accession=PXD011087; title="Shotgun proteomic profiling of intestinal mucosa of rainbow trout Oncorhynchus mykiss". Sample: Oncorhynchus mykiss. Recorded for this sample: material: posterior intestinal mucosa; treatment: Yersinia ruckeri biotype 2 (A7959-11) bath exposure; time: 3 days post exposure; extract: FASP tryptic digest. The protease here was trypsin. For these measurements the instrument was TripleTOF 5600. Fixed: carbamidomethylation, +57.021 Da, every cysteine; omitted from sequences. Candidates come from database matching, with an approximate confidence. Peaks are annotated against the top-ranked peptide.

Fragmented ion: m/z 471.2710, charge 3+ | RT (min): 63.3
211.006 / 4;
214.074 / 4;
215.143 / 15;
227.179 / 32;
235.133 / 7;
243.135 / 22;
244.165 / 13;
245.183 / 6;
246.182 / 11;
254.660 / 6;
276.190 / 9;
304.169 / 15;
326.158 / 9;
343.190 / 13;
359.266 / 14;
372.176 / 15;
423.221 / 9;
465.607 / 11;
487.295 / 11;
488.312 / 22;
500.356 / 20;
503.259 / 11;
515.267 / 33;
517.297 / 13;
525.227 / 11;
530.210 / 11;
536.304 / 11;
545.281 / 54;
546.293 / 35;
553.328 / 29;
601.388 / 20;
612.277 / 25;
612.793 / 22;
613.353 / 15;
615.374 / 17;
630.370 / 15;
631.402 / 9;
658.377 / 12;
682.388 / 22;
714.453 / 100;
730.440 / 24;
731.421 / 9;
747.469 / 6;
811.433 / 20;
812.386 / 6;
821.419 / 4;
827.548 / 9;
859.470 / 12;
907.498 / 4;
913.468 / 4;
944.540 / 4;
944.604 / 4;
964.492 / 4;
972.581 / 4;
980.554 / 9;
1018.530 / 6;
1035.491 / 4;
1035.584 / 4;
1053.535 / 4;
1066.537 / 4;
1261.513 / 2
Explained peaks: {"246.182": "y2+ +VK", "359.266": "y3+ +L", "488.312": "y4+ +E", "601.388": "y5+ +L", "730.440": "y6+ +E", "859.470": "y7+ +E", "613.353": "y10++ +RPI", "343.190": "b2+ +WR", "553.328": "b4+ +PI", "1053.535": "b8+", "326.158": "b2-NH3+", "423.221": "b3-NH3+", "536.304": "b4-NH3+", "372.176": "IEE internal"}
Suggested sequence: WRPIEELELVK
Estimated confidence: 99%
PTMs: none
Molecular formula: C66H106N16O18
Calculated monoisotopic mass: 1410.7871 Da
Intensity explained: 24%
Bond coverage: 8 of 10
From protein: Normal mucosa of esophagus-specific gene 1 protein (LOC110490515, A0A8C7QEV8)
Organism: Oncorhynchus mykiss
Order taken from the database: P3-I4, V10-K11